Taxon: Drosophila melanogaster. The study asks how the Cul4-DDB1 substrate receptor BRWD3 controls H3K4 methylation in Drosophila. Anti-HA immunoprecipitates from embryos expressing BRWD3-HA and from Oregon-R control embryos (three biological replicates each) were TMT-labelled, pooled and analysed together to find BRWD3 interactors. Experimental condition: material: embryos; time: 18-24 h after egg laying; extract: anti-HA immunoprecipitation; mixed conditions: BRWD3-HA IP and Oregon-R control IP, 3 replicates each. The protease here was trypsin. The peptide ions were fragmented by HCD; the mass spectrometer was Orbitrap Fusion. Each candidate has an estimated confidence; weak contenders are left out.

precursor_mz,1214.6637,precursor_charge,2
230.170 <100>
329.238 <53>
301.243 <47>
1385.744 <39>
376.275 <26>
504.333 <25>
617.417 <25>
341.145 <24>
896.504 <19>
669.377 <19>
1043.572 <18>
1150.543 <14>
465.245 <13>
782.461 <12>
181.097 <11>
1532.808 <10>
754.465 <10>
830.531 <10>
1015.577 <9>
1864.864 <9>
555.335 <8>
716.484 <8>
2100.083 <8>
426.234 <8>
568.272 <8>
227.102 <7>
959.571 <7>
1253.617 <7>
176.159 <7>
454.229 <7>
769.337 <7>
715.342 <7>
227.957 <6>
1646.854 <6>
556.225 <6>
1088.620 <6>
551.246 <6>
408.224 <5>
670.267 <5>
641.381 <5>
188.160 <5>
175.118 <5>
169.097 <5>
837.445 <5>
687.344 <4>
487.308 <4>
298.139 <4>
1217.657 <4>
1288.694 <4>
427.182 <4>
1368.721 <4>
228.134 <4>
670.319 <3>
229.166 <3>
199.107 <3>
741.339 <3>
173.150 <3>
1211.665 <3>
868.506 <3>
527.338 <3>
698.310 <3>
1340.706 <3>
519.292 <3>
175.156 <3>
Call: (tmt)-VPENINFPAEEENVLQK(tmt)
Match probability: 99%
Monoisotopic mass: 2427.3051 Da; Matched intensity: 81%; Bonds covered: 15 of 16; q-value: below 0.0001; Protein match: Isoleucine--tRNA ligase, cytoplasmic (IleRS, Q8MSW0); Position in protein: 13-29
Ions assigned:
230.170 <100> <tag ion>
329.238 <53> <b1>
301.243 <47> <a1>
1385.744 <39> <y10>
376.275 <26> <y1>
504.333 <25> <y2>
617.417 <25> <y3>
341.145 <24> <internal PEN>
896.504 <19> <b6>
669.377 <19> <b4>
1043.572 <18> <b7>
1150.543 <14> <none>
465.245 <13> <none>
782.461 <12> <b5>
181.097 <11> <none>
1532.808 <10> <y11>
754.465 <10> <a5>
830.531 <10> <y5>
1015.577 <9> <a7>
1864.864 <9> <none>
555.335 <8> <b3>
716.484 <8> <y4>
2100.083 <8> <y16>
426.234 <8> <none>
568.272 <8> <internal PENIN>
227.102 <7> <internal PE>
959.571 <7> <y6>
1253.617 <7> <none>
176.159 <7> <none>
454.229 <7> <internal PENI>
769.337 <7> <none>
715.342 <7> <internal PENINF>
227.957 <6> <none>
1646.854 <6> <y12>
556.225 <6> <internal PAEEE>
1088.620 <6> <y7>
551.246 <6> <none>
408.224 <5> <none>
670.267 <5> <internal PAEEEN>
641.381 <5> <a4>
188.160 <5> <none>
175.118 <5> <none>
169.097 <5> <internal PA>
837.445 <5> <none>
687.344 <4> <none>
487.308 <4> <y2-17>
298.139 <4> <internal PAE>
1217.657 <4> <y8>
1288.694 <4> <y9>
427.182 <4> <internal PAEE>
1368.721 <4> <y10-17>
228.134 <4> <internal NI>
670.319 <3> <none>
229.166 <3> <none>
199.107 <3> <internal PE-28>
741.339 <3> <none>
173.150 <3> <none>
1211.665 <3> <b9>
868.506 <3> <a6>
527.338 <3> <a3>
698.310 <3> <none>
1340.706 <3> <b10>
519.292 <3> <none>
175.156 <3> <none>